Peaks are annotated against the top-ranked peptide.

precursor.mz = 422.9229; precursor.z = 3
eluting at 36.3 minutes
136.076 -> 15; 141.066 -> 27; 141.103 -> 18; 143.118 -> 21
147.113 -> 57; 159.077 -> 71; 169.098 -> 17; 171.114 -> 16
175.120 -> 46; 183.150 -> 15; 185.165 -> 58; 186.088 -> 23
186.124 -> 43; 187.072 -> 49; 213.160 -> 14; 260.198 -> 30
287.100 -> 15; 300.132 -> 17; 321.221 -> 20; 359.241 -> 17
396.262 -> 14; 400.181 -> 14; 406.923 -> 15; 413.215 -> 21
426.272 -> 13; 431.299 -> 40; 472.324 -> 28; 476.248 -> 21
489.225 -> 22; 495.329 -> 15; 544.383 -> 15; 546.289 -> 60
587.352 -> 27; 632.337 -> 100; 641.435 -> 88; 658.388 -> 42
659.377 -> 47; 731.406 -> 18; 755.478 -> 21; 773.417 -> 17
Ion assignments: y1 +K = 147.11 | y3 +K[+57.0215]V = 431.30 | y4 +I = 544.38 | y5 +P = 641.44 | y5(2+) = 321.22 | y6 +N = 755.48 | b2 +IG = 171.11 | b4 +QN = 413.22 | a2 = 143.12 | internal GQN = 300.13 | internal PIK[+57.0215] = 396.26 | internal PIK[+57.0215]V = 495.33
Assignment: IGQNVNPIK[+57.0215]VK 70%
Neutral mass: 1265.747 Da

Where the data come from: The sample under study is from Chlamydomonas reinhardtii. Enzyme: trypsin. Spectrometer: Orbitrap Exploris 480.